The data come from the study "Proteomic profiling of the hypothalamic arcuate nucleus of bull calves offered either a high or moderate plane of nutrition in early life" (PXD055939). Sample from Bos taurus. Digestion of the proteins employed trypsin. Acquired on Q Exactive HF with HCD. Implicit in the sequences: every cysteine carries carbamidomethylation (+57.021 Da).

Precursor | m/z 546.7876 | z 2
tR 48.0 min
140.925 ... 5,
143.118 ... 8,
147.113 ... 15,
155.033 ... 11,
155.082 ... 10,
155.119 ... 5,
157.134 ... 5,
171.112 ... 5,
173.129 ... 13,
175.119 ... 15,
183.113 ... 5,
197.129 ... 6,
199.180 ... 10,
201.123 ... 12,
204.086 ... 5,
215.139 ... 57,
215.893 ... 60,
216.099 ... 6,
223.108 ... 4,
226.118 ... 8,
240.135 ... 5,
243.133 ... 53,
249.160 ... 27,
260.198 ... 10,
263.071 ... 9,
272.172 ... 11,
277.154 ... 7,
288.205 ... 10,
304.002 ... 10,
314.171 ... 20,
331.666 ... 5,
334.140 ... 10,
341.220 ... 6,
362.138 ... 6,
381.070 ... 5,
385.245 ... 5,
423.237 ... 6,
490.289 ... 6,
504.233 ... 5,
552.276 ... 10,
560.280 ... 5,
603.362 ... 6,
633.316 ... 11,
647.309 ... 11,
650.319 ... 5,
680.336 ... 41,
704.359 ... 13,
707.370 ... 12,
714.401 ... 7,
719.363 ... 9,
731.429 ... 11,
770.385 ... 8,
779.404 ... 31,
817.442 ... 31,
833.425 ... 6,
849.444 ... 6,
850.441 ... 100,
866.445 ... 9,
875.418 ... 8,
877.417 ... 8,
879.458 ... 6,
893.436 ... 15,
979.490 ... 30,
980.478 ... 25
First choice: IEAVQEFTR - high
Theoretical neutral mass: 1091.5611 Da
Precursor mass error: -0.4 ppm
Explained intensity: 42%
Backbone bonds with an ion: 7 of 8
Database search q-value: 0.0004
Measured neutral mass: 1091.561 Da
Annotation:
mz,ion
850.44,y(7)
215.14,a(2)
243.13,b(2)
680.34,y(5)
779.40,y(6)
979.49,y(8)
314.17,b(3)
175.12,y(1)
552.28,y(4)
143.12,int. AV-28
423.24,y(3)
171.11,int. AV
331.67,y(5)-18(2+)